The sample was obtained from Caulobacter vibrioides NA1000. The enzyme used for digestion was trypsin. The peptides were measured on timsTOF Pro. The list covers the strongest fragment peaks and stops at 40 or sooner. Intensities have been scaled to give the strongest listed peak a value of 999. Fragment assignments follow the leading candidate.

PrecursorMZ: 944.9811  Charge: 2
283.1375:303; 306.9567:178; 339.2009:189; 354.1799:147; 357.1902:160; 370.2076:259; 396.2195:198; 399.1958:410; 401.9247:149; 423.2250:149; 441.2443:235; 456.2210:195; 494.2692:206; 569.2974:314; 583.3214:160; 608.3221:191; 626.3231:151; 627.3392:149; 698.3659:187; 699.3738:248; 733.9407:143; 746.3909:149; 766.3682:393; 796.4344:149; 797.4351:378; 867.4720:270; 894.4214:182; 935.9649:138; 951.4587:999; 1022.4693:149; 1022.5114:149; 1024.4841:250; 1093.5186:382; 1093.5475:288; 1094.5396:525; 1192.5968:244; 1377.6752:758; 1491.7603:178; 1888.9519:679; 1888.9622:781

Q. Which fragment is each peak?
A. 951.4587 [y8], 1377.6752 [y14], 1888.9519 [precursor], 399.1958 [b6], 766.3682 [y6], 1093.5186 [y10], 569.2974 [b8], 867.4720 [b12], 1192.5968 [y11], 494.2692 [b7-H2O], 608.3221 [b9-H2O], 894.4214 [y7], 626.3231 [b9], 796.4344 [b11], 935.9649 [precursor-H2O++]

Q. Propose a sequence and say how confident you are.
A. AGAAGALGGAVAAGQEYIEGR
Estimated probability: 99%